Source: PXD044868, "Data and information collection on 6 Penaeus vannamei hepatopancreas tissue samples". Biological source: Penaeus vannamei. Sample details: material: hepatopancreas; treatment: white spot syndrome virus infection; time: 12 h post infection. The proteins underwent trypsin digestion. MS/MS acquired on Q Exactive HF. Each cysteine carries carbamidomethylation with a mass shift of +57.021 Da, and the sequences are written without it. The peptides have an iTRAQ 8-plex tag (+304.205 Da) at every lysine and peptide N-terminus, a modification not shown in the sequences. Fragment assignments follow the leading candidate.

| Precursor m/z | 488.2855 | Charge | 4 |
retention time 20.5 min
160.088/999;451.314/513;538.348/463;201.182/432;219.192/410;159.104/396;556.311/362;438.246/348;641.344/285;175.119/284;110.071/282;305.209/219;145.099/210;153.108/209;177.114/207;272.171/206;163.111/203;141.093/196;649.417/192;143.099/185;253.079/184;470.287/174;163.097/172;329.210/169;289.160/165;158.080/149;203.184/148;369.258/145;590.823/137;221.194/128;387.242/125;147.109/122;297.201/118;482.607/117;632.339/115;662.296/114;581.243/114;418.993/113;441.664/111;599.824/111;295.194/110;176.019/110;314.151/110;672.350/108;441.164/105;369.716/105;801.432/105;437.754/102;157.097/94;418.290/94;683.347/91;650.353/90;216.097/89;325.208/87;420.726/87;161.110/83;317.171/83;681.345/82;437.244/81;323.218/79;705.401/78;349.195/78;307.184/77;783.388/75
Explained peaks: 451.314 = y1, 538.348 = y2, 369.258 = b1++, 470.287 = b3++, 556.311 = b5++, 599.824 = b6++, 650.353 = b7++, 590.823 = b6-H2O++, 641.344 = b7-H2O++, 305.209 = intact tag
Likeliest peptide: KSDGDSTLSK
Reliability: firm, 99%
Elemental formula: C62[13C]21H144N21[15N]3O28 | Calculated mass: 1949.1197 Da | Mass error: -3.5 ppm | Explained intensity: 22% | Bonds covered: 7 of 9 | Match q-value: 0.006 | Observed mass: 1949.113 Da | Residues whose order the peaks leave open: S2-D3, G4-D5